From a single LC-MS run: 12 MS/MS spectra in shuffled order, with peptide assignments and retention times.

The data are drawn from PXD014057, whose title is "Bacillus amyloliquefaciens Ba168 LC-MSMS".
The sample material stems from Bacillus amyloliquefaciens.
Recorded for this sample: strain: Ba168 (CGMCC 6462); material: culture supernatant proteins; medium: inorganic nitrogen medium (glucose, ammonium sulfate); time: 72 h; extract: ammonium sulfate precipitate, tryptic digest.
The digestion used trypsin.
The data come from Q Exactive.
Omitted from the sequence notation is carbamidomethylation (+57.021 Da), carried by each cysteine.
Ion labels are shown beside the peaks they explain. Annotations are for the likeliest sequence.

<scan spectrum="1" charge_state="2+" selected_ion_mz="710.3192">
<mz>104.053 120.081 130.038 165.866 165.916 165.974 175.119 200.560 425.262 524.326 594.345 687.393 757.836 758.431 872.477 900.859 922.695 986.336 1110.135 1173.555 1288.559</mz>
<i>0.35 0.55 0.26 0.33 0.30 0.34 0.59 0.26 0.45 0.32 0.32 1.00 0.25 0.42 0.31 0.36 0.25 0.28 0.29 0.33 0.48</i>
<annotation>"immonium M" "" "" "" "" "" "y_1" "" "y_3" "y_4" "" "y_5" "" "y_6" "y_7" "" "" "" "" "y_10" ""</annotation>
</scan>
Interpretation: MDGDENAYVLHR - near certain
tR = 34.1 min

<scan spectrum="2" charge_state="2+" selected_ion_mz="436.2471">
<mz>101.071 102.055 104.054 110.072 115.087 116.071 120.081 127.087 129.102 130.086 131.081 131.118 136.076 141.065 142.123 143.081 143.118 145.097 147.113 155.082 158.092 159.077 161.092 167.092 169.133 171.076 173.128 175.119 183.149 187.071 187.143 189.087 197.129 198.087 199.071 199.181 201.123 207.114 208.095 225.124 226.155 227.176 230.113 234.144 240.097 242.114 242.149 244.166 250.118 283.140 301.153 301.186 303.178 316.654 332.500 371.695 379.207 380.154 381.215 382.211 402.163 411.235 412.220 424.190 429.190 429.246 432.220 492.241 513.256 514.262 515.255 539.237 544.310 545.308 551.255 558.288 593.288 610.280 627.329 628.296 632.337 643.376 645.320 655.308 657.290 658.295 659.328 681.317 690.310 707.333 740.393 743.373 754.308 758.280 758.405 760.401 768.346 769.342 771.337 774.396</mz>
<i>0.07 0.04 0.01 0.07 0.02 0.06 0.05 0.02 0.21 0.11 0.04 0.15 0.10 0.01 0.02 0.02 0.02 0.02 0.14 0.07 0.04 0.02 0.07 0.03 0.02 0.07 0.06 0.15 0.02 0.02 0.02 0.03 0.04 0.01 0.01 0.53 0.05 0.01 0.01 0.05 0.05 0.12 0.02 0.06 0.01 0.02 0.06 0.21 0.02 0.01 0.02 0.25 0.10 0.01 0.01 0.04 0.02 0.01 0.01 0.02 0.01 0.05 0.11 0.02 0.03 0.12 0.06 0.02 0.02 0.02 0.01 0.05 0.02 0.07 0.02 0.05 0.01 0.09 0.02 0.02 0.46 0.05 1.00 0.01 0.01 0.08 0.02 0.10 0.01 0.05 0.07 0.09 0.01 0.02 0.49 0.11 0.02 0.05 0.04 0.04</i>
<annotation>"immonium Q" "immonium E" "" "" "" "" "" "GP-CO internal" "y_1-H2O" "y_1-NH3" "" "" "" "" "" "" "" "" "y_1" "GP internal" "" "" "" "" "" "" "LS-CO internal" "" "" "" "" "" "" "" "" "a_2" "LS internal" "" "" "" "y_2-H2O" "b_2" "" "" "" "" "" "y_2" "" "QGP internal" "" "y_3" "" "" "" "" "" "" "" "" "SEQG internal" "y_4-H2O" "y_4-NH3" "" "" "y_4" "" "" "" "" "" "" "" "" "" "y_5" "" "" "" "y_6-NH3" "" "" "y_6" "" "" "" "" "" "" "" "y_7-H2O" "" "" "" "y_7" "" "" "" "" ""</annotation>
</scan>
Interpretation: ILSEQGPK - near certain
Probable co-eluting peptide: TSAACGFR [z=2] - 175.119 y_1; 189.087 b_2; 379.207 y_3; 539.237 y_4; 610.280 y_5; 681.317 y_6; 768.346 y_7
tR = 19.6 min

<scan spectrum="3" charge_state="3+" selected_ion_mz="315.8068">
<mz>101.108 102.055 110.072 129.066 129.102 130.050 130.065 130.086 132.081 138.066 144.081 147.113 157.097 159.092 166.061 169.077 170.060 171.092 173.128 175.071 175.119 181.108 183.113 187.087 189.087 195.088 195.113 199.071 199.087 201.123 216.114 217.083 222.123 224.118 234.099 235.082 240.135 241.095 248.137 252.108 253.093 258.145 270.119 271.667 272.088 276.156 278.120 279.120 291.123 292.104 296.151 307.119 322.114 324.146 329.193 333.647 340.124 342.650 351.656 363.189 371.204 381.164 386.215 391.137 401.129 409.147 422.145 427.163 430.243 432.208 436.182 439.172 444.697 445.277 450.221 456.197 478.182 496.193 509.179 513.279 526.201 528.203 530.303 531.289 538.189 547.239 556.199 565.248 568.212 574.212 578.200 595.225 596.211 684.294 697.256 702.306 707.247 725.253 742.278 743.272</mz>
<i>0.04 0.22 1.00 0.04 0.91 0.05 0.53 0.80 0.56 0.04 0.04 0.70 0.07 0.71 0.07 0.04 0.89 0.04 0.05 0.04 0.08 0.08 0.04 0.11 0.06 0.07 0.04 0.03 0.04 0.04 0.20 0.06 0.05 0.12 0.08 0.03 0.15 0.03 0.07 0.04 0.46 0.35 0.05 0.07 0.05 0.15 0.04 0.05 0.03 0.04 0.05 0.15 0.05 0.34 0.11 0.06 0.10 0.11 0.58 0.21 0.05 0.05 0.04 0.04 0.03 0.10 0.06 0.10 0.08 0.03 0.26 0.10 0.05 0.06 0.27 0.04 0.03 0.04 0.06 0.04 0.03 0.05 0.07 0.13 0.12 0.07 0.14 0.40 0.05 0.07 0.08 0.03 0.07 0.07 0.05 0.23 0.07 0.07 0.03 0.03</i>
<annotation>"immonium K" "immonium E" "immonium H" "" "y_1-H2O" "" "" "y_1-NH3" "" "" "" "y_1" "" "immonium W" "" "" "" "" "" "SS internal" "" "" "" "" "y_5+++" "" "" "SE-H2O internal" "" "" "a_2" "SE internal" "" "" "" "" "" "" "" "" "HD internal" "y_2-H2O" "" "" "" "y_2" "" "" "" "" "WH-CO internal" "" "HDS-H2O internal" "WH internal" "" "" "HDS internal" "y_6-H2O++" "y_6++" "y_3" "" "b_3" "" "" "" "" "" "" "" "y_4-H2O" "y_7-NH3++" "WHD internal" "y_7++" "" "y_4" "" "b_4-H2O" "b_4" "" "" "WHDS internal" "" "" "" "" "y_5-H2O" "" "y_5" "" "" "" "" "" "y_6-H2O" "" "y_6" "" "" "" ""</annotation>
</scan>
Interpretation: GWHDSSEK - near certain
tR = 13.9 min

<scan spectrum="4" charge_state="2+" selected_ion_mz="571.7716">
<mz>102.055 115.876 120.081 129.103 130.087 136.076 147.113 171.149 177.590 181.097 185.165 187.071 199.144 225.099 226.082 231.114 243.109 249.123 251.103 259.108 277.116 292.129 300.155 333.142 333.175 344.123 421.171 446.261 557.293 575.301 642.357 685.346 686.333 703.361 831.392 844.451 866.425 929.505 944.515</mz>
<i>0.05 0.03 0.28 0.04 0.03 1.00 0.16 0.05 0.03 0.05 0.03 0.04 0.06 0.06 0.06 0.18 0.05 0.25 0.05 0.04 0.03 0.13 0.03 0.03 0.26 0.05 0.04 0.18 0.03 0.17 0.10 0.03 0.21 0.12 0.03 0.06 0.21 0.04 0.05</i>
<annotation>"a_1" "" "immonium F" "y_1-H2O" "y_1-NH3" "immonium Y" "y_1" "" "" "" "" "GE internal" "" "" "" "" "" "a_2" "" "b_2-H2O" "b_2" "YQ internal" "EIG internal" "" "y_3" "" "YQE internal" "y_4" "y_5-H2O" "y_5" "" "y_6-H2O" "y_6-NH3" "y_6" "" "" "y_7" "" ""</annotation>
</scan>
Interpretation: EFYQEIGEK - near certain
tR = 41.4 min

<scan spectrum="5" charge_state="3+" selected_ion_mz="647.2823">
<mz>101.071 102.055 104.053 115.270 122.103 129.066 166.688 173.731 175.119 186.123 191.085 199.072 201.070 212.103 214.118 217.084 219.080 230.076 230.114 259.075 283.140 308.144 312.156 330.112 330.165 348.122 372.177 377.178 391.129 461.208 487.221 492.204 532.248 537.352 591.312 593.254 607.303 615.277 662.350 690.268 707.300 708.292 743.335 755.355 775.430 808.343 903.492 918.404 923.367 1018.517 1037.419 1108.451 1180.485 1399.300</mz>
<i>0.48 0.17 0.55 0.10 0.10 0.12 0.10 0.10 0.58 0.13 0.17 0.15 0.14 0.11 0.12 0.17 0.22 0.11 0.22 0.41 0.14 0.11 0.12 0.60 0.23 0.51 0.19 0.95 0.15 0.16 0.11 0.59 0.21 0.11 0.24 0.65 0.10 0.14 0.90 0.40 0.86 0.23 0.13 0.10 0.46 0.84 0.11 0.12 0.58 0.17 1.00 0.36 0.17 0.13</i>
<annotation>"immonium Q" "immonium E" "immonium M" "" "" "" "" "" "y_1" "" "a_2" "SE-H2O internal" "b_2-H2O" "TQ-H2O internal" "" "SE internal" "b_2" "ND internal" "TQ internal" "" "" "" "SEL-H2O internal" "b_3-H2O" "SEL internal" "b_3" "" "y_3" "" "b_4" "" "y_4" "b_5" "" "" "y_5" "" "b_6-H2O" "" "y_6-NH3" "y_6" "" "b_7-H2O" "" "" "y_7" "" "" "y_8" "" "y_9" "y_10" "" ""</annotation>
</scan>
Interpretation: MSELATQAANDTNTDSDR - near certain
tR = 33.9 min

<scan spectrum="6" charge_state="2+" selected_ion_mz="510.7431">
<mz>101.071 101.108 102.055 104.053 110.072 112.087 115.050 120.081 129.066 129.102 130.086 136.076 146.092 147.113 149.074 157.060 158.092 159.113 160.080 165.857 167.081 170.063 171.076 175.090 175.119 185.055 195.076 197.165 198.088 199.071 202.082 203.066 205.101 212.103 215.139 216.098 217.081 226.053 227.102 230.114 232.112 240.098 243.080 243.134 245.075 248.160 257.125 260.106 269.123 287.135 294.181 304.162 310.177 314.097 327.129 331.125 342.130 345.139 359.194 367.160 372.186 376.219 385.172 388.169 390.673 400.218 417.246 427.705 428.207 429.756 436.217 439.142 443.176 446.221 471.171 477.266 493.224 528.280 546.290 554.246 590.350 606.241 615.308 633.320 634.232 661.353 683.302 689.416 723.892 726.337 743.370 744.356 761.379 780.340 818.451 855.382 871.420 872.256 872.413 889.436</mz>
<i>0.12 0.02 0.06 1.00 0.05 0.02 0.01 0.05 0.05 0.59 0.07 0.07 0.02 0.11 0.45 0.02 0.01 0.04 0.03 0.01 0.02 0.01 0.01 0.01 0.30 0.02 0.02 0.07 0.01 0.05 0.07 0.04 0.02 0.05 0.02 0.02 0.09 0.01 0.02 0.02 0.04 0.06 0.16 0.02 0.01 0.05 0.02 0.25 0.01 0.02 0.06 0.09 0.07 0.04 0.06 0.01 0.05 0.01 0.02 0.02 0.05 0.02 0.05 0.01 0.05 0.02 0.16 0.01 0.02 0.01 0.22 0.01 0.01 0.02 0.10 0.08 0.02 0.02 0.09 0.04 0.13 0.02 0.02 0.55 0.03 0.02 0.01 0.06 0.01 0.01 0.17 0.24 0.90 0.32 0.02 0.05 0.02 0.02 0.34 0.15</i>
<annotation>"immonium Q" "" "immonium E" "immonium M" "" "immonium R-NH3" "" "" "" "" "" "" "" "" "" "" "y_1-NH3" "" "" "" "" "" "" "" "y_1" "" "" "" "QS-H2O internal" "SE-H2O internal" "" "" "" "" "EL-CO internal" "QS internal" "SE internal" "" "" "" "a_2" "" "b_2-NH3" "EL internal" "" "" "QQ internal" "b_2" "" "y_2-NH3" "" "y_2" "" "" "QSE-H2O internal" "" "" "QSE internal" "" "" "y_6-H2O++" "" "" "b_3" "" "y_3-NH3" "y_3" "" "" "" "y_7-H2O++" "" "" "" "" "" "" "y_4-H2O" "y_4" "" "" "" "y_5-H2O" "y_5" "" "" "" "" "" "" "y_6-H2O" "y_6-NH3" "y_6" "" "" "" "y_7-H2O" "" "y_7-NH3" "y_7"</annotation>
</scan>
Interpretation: MQQSELER - near certain
tR = 20.2 min

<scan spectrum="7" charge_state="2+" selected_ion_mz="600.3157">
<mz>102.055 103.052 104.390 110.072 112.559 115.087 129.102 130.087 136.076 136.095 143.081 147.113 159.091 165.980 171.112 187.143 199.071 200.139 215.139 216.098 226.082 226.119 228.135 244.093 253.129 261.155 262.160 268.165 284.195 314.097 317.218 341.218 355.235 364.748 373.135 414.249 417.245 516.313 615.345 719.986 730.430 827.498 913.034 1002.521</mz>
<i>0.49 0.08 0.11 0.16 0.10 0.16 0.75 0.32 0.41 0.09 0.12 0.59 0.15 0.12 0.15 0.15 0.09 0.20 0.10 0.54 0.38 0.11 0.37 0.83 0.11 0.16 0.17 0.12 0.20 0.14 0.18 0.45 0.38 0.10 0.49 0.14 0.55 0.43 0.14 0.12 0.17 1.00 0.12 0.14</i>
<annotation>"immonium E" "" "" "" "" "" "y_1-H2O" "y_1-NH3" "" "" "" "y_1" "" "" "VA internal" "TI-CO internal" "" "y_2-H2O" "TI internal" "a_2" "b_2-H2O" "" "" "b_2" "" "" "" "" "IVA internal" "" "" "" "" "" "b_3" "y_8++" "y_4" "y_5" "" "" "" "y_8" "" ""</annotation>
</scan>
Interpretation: NEEPTIVAQAK - near certain
tR = 29.5 min

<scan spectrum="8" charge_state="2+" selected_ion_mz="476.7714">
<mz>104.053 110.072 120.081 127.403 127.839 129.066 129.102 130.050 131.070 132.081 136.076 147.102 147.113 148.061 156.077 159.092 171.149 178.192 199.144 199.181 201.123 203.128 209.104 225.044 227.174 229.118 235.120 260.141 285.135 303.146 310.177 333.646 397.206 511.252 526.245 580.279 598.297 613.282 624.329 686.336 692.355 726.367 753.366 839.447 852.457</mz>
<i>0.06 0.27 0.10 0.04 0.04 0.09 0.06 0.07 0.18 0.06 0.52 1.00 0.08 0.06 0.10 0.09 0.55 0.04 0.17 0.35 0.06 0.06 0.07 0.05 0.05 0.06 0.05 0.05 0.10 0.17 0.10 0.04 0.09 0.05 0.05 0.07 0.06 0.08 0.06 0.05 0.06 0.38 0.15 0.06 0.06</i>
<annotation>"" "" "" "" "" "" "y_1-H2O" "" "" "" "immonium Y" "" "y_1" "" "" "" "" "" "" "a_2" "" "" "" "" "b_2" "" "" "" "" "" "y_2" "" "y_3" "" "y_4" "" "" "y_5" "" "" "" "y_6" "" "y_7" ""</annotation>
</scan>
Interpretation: IILSESYK - very likely; or LILSESYK - long shot
tR = 38.4 min

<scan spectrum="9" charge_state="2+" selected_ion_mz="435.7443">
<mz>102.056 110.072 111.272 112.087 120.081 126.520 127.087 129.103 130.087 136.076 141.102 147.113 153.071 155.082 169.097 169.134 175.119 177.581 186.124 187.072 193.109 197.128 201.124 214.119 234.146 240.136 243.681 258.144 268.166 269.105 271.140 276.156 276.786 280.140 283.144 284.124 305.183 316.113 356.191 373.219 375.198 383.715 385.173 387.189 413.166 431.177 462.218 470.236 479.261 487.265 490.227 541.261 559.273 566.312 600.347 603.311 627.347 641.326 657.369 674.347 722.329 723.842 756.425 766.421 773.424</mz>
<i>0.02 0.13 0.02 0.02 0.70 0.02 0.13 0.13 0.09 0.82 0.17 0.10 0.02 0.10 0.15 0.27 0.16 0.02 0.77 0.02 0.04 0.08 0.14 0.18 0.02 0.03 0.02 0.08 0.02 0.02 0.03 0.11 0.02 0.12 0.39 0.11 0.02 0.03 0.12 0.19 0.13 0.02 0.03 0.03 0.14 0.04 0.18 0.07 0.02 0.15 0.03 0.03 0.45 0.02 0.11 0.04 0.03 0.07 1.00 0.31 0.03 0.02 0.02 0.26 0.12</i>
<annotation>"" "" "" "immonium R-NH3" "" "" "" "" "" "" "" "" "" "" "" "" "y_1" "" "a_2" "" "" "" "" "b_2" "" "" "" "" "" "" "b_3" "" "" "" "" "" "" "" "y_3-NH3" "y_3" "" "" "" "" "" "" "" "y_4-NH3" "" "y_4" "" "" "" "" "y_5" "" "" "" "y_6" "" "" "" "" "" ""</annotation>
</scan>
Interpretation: NVGLNPTR - near certain
tR = 21.7 min

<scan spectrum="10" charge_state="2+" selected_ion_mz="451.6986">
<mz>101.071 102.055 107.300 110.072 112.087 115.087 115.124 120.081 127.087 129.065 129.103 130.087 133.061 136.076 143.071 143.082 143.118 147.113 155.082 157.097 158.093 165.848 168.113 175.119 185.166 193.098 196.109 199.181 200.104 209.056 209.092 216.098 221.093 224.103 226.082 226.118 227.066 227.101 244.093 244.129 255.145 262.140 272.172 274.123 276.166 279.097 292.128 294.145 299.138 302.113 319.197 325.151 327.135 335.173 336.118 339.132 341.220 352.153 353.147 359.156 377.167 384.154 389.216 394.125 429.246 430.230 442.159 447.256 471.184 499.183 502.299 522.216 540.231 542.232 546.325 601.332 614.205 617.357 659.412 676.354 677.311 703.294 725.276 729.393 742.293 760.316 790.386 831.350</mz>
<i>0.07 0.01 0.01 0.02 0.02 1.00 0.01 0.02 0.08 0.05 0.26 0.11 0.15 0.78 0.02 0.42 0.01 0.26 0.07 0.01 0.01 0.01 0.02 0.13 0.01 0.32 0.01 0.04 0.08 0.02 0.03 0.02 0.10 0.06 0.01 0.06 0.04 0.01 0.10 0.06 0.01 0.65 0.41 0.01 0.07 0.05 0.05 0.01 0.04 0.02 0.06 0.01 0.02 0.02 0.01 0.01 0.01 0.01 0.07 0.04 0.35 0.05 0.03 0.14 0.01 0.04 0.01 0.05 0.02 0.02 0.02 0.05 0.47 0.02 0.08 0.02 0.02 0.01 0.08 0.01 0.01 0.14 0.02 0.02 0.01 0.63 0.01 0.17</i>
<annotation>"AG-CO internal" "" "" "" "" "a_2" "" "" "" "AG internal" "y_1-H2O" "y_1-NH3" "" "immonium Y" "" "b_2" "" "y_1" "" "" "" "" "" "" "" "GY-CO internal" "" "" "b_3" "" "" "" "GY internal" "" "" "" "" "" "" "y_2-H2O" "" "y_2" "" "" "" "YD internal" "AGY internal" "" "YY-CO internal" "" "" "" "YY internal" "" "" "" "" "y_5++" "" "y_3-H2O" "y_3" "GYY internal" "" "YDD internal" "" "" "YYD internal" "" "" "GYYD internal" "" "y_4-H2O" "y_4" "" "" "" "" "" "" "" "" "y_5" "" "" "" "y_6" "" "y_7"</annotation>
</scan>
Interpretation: AAGYYDDK - near certain
tR = 19.1 min

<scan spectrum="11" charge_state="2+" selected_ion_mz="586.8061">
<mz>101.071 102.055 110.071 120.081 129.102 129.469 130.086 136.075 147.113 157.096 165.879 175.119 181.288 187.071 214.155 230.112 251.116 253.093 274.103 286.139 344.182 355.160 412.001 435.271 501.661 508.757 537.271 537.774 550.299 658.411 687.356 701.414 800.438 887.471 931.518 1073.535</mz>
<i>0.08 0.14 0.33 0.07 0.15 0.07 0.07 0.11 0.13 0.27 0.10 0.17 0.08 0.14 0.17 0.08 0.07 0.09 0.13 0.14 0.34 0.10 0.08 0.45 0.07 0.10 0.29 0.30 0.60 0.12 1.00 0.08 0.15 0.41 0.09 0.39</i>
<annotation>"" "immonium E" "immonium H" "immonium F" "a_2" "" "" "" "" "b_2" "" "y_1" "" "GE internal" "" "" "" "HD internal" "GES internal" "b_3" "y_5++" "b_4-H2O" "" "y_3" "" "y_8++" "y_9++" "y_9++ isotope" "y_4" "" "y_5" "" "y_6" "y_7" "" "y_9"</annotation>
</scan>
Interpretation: VGESIHDIFR - near certain
tR = 51.3 min

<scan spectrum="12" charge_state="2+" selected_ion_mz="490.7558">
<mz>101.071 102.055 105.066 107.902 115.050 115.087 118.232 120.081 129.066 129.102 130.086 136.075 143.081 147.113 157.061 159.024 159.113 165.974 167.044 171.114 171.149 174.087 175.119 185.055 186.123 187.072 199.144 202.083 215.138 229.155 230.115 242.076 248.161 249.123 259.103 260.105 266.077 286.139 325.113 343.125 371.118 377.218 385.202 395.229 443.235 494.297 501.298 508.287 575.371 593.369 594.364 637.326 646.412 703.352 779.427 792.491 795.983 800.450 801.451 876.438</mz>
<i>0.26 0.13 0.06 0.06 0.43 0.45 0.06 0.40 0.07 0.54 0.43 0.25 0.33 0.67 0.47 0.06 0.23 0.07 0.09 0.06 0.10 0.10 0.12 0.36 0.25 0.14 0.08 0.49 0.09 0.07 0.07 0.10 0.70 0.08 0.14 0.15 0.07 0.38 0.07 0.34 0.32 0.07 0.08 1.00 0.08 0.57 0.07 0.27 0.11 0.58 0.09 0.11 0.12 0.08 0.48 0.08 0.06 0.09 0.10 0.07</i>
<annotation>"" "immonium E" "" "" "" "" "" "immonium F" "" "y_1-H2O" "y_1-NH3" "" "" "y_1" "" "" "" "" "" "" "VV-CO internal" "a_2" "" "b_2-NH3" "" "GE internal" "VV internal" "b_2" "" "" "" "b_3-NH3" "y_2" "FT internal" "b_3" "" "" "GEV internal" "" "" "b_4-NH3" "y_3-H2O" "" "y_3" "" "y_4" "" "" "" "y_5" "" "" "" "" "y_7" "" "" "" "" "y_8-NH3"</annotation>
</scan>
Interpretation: SNGEVVFTK - near certain
tR = 28.7 min